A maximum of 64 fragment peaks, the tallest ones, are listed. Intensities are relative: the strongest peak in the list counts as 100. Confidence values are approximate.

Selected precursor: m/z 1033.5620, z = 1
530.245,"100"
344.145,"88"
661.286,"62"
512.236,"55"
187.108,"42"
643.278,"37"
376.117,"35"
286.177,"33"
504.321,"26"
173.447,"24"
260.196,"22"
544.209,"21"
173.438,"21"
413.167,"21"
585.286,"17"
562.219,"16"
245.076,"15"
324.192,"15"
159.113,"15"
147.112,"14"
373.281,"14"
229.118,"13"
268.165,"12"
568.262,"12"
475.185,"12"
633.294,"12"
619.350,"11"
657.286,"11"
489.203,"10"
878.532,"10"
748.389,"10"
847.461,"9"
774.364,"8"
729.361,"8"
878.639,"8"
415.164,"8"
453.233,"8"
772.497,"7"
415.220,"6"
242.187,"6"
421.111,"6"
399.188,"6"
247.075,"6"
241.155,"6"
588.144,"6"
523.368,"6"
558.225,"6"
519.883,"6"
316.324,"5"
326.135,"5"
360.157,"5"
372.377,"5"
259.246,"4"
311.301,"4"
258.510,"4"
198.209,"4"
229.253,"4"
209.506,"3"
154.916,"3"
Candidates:
* SVVEDMILK (99%)
Theoretical neutral mass: 1032.5525 Da
Share of listed intensity explained: 69%
Bonds covered: 7 of 8
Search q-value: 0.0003
Measured neutral mass: 1032.555 Da
Assignments:
530.245,"100" (b(5)+)
344.145,"88" (int(VED))
661.286,"62" (b(6)+)
512.236,"55" (b(5)-H2O+)
187.108,"42" (b(2)+)
643.278,"37" (b(6)-H2O+)
376.117,"35" (int(EDM))
286.177,"33" (b(3)+)
504.321,"26" (y(4)+)
173.447,"24" (unassigned)
260.196,"22" (y(2)+)
544.209,"21" (unassigned)
173.438,"21" (unassigned)
413.167,"21" (unassigned)
585.286,"17" (unassigned)
562.219,"16" (unassigned)
245.076,"15" (int(ED))
324.192,"15" (unassigned)
159.113,"15" (a(2)+)
147.112,"14" (y(1)+)
373.281,"14" (y(3)+)
229.118,"13" (int(VE))
268.165,"12" (unassigned)
568.262,"12" (unassigned)
475.185,"12" (int(VEDM))
633.294,"12" (a(6)+)
619.350,"11" (y(5)+)
657.286,"11" (unassigned)
489.203,"10" (int(EDMI))
878.532,"10" (unassigned)
748.389,"10" (y(6)+)
847.461,"9" (y(7)+)
774.364,"8" (b(7)+)
729.361,"8" (unassigned)
878.639,"8" (unassigned)
415.164,"8" (unassigned)
453.233,"8" (unassigned)
772.497,"7" (unassigned)
415.220,"6" (b(4)+)
242.187,"6" (y(2)-H2O+)
421.111,"6" (unassigned)
399.188,"6" (unassigned)
247.075,"6" (int(DM))
241.155,"6" (unassigned)
588.144,"6" (unassigned)
523.368,"6" (unassigned)
558.225,"6" (unassigned)
519.883,"6" (unassigned)
316.324,"5" (unassigned)
326.135,"5" (int(VED-H2O))
360.157,"5" (int(DMI))
372.377,"5" (unassigned)
259.246,"4" (unassigned)
311.301,"4" (unassigned)
258.510,"4" (unassigned)
198.209,"4" (unassigned)
229.253,"4" (unassigned)
209.506,"3" (unassigned)
154.916,"3" (unassigned)

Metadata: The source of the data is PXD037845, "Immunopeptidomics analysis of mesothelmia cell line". Sample origin: Homo sapiens. Protease digestion: not performed. The instrument was Orbitrap Fusion.